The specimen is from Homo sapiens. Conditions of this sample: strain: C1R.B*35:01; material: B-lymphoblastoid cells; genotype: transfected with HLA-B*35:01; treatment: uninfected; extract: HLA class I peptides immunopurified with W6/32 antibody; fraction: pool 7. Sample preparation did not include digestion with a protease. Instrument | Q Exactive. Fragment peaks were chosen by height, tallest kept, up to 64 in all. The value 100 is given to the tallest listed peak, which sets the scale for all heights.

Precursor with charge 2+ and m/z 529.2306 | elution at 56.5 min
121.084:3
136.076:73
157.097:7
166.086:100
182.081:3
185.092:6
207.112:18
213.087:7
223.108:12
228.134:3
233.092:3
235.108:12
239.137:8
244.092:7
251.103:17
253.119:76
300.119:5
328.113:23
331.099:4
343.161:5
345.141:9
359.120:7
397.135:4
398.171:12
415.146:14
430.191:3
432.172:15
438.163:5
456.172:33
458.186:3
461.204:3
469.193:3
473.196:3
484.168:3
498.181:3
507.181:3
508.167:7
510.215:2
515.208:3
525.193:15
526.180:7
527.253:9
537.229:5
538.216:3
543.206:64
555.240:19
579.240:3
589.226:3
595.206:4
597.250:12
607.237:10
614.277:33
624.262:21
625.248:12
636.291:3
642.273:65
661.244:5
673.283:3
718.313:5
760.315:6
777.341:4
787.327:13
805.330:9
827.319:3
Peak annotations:
mz,ion
166.086,y1
253.119,y2
185.092,b2
300.119,b3
415.146,b4
543.206,b5
642.273,b6
805.330,b7
235.108,y2-H2O
398.171,y3-H2O
397.135,b4-H2O
525.193,b5-H2O
526.180,b5-NH3
624.262,b6-H2O
625.248,b6-NH3
787.327,b7-H2O
157.097,a2
515.208,a5
614.277,a6
777.341,a7
213.087,int PD
223.108,int YS-CO
228.134,int QV
233.092,int YS-H2O
244.092,int DQ
251.103,int YS
328.113,int PDD
343.161,int DQV
359.120,int DDQ
456.172,int PDDQ
458.186,int DDQV
555.240,int PDDQV
136.076,imm. Y
Plausible peptides:
1. SPDDQVYSF (99%)
Monoisotopic mass: 1056.4400 Da
Precursor error: +6.3 ppm
Share of listed intensity explained: 81%
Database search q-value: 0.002
Taxon: Homo sapiens
Measured neutral mass: 1056.447 Da